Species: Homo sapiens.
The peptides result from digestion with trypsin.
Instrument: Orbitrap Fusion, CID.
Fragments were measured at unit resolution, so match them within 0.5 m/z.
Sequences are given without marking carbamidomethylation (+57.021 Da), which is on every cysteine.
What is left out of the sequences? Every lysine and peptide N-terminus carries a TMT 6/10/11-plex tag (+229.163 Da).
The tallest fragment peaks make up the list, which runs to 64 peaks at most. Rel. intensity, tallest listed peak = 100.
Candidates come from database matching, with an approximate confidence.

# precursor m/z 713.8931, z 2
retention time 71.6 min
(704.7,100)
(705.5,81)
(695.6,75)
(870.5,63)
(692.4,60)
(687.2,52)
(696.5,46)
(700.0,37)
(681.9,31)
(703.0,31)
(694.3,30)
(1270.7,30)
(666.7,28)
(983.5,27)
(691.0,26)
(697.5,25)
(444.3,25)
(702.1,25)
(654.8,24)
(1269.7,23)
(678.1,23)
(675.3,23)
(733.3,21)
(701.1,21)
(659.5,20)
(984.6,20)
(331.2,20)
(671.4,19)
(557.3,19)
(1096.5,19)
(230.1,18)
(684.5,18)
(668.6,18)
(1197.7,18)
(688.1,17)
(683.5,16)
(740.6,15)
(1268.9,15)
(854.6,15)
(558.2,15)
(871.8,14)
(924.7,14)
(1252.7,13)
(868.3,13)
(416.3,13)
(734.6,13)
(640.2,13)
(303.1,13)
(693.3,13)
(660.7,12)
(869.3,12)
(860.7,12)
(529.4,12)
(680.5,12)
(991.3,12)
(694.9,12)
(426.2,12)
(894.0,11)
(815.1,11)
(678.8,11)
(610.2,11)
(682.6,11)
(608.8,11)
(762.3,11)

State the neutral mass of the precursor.
Multiplying (m/z − 1.00728) by 2 gives a neutral mass of 1425.772 Da.

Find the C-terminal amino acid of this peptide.
Arginine, written R.

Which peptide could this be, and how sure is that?
1) TIIHCLNGGGR (99%)

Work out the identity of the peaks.
331.2 b1 | 416.3 a2 | 444.3 b2 | 529.4 a3 | 557.3 b3 | 694.3 b4 | 704.7 parent-H2O++ | 733.3 y7 | 854.6 b5 | 870.5 y8 | 983.5 y9 | 984.6 y9 13C | 1096.5 y10 | 1252.7 b10

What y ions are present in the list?
y7, y8, y9 and y10.

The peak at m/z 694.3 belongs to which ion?
Assignment for m/z 694.3: b4, i.e. the first 4 residues (TIIH), charge 1+.

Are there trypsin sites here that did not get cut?
Count: 0.